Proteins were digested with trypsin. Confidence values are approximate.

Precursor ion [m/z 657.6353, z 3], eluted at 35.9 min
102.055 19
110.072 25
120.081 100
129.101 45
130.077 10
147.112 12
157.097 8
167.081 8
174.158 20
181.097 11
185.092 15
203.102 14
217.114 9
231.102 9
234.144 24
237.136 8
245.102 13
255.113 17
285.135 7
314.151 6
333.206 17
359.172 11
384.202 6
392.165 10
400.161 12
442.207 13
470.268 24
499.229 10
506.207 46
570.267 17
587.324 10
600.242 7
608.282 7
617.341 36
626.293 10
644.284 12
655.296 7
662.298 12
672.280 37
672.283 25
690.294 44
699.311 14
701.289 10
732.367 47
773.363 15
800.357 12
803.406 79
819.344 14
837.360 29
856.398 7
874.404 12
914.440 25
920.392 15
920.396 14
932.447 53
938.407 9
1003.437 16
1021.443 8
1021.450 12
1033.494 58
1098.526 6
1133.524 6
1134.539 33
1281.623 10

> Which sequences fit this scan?
  M(+15.99)PFNPSFTTEADFHVSK (confidence 0.98)

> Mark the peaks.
[(102.055, "imm. E"), (110.072, "imm. H"), (120.081, "imm. F"), (129.101, "y1-H2O"), (147.112, "y1"), (157.097, "internal PS-CO"), (167.081, "internal PS-H2O"), (181.097, "b2-CH4SO"), (185.092, "internal PS"), (203.102, "internal TT"), (234.144, "y2"), (237.136, "internal HV"), (285.135, "internal FH"), (359.172, "internal PFN"), (384.202, "internal FHV"), (392.165, "b3"), (400.161, "internal DFH"), (442.207, "b4-CH4SO"), (470.268, "y4"), (499.229, "internal DFHV"), (506.207, "b4"), (617.341, "y5"), (626.293, "b6-CH4SO"), (662.298, "a6"), (672.280, "b6-H2O"), (690.294, "b6"), (732.367, "y6"), (773.363, "b7-CH4SO"), (803.406, "y7"), (819.344, "b7-H2O"), (837.360, "b7"), (874.404, "b8-CH4SO"), (914.440, "y8-H2O"), (920.396, "b8-H2O"), (932.447, "y8"), (938.407, "b8"), (1021.443, "b9-H2O"), (1033.494, "y9"), (1134.539, "y10"), (1281.623, "y11")]

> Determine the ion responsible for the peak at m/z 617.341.
Peak at m/z 617.341, assigned y5: the last 5 residues (FHVSK), charge 1+.

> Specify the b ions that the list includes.
b3, b4, b6, b7 and b8.